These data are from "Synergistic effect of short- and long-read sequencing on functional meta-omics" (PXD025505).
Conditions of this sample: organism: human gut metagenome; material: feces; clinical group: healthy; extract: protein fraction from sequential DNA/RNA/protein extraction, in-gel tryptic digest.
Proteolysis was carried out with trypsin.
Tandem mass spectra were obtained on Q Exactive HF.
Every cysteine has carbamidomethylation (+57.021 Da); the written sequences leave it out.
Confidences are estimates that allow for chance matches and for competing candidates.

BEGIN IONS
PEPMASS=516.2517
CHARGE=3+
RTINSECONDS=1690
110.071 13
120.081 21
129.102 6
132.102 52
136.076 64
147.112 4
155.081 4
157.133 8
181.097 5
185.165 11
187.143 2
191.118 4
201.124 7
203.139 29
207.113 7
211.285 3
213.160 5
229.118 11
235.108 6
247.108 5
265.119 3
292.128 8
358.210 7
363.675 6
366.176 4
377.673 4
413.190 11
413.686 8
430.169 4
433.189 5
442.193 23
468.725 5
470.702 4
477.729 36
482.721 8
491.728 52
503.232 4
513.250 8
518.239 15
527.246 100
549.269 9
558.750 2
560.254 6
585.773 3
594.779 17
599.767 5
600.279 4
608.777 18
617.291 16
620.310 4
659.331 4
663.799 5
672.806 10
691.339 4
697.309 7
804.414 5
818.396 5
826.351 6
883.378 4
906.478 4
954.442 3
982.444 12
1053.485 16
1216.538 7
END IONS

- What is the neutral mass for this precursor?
  1545.733 Da, from (m/z − 1.00728) × 3.

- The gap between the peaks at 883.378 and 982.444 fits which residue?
  The spacing of 99.066 matches valine (V), whose residue mass is 99.068.

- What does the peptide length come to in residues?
  14 amino acid residues.

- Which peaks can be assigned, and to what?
  132.10 [y1 +L]; 203.14 [y2 +A]; 229.12 [b2 +ID]; 366.18 [b3 +H]; 560.25 [b5 +GH]; 697.31 [b6 +H]; 826.35 [b7 +E]; 413.69 [b7^2]; 883.38 [b8 +G]; 442.19 [b8^2]; 982.44 [b9 +V]; 491.73 [b9^2]; 1053.49 [b10 +A]; 527.25 [b10^2]; 1216.54 [b11 +Y]; 608.78 [b11^2]; 672.81 [b12^2 +Q]; 433.19 [b8-H2O^2]; 482.72 [b9-H2O^2]; 518.24 [b10-H2O^2]; 599.77 [b11-H2O^2]; 663.80 [b12-H2O^2]; 201.12 [a2]; 207.11 [int. AY-CO]; 235.11 [int. AY]; 292.13 [int. YQ]; 110.07 [imm H]; 136.08 [imm Y]

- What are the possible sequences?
  IDHGHHEGVAYQAL
Match confidence: very high

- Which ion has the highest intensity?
  m/z 527.246 is labelled b10^2, which refers to the first 10 residues (IDHGHHEGVA), charge 2+.